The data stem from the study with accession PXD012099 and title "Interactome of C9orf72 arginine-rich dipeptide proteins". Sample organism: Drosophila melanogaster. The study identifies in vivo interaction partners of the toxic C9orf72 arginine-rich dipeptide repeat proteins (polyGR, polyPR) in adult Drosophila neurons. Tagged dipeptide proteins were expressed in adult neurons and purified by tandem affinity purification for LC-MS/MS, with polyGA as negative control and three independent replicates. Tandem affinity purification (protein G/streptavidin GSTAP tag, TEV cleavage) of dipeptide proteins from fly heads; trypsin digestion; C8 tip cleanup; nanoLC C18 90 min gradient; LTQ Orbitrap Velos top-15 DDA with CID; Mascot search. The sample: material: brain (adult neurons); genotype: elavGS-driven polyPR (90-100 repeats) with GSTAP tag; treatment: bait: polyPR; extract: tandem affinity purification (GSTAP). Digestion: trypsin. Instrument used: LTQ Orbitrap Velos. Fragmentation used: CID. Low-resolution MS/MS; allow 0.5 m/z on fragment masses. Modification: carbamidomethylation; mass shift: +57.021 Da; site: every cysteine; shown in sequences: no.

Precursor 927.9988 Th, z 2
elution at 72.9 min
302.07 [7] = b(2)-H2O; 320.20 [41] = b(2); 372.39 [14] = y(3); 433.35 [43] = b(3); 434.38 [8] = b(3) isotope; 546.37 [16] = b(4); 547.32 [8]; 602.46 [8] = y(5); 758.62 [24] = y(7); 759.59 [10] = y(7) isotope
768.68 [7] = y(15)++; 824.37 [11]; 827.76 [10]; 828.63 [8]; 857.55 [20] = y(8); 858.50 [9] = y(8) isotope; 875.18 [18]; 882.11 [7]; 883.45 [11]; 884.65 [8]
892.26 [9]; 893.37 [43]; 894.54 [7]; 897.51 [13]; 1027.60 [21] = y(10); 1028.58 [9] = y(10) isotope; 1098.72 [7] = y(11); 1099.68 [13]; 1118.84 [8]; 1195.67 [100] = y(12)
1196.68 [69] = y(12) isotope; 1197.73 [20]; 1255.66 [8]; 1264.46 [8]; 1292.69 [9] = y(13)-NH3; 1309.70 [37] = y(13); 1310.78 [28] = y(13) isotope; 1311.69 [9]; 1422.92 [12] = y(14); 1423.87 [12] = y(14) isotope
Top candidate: [Formyl]-YQILNPAGIVGVDDPKK - 85%
Modified residues: formylation on the N-terminus
Formula: C84H135N21O26
Theoretical neutral mass: 1853.9887 Da
Matched intensity: 70%
Protein match: RH59876p (Mhc-RB, B8A423)
Measured neutral mass: 1853.983 Da
Stretches of unproven order: Y1-Q2, G8-I9, G11-V12, P15-K17